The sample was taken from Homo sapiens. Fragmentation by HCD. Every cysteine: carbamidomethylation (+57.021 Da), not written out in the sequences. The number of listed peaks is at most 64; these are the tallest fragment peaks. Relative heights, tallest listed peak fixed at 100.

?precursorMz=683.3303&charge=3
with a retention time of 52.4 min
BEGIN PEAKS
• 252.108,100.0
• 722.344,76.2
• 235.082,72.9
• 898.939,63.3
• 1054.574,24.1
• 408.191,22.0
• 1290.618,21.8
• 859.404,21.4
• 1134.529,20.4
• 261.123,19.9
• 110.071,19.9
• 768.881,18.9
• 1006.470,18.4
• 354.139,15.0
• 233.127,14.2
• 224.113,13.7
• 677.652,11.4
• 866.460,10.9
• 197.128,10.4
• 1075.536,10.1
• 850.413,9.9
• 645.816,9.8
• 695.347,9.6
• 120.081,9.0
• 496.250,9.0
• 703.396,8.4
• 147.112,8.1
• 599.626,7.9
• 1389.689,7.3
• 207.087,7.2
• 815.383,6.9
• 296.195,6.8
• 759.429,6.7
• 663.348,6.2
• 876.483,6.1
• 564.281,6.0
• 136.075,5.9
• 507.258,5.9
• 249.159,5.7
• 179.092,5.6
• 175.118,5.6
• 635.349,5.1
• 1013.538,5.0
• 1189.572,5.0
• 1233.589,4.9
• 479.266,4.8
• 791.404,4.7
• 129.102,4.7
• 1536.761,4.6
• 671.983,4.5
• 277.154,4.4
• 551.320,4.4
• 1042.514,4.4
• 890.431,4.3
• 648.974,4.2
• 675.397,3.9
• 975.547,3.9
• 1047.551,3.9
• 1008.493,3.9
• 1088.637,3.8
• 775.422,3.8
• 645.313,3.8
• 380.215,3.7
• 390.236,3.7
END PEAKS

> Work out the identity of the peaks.
110.07	immonium H
120.08	immonium F
136.08	immonium Y
175.12	y1
224.11	a2
233.13	PY-CO internal
235.08	b2-NH3
252.11	b2
261.12	PY internal
408.19	b7 2+
496.25	y4
507.26	PYFV internal
564.28	PYFVG internal
599.63	y15 3+
645.31	y16 3+
645.82	y11 2+
663.35	PYFVGV internal
677.65	parent-NH3 3+
695.35	y12 2+
722.34	y6
768.88	y13 2+
815.38	b7
859.40	y7
890.43	y15-NH3 2+
898.94	y15 2+
1006.47	y8
1042.51	b9
1134.53	y9
1189.57	b10
1233.59	y10
1290.62	y11
1389.69	y12
1536.76	y13

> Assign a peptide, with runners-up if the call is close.
#1 NHPYFVGVQFHPEFSSR (0.99)